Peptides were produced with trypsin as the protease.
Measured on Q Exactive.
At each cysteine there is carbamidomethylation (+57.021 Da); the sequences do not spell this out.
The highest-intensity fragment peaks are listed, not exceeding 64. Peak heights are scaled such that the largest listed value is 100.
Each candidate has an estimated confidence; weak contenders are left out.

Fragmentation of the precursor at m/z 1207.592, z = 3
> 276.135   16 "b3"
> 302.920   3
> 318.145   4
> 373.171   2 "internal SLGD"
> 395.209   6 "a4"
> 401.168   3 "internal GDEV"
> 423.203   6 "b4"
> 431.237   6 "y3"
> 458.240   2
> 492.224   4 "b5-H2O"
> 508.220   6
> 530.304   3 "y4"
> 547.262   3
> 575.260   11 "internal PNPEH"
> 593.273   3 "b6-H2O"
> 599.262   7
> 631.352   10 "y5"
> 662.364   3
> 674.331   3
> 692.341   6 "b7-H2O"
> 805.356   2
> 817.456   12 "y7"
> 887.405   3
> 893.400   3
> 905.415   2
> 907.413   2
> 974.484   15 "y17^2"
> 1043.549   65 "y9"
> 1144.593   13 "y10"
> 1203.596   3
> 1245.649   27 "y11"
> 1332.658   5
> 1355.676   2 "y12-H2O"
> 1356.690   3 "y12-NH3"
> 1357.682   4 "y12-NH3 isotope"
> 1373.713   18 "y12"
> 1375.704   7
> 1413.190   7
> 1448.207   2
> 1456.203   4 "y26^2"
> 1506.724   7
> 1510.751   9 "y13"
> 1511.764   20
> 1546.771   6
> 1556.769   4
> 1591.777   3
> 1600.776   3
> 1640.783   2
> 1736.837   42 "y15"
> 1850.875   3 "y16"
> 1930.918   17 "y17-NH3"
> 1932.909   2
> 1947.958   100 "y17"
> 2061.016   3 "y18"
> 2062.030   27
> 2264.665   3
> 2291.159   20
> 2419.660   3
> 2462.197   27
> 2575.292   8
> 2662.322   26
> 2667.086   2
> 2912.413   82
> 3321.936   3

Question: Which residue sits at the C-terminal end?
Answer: Arginine, R.

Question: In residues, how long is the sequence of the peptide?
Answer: 33 residues in total.

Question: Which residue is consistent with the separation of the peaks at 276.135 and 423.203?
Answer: Taking the difference yields 147.068, in agreement with phenylalanine (F), residue mass 147.068.

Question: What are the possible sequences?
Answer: AGFFSTVSYSLGDEVIPNPEHQTTPESVTVQQR
How sure: firm

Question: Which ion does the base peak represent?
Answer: Peak m/z 1947.958 -> y17: the last 17 residues (PNPEHQTTPESVTVQQR), charge 1+.

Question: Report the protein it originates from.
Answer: UDP-N-acetylmuramyl-tripeptide synthetase (murE, A0AAE6IR27, Treponema phagedenis), residues 174 to 206.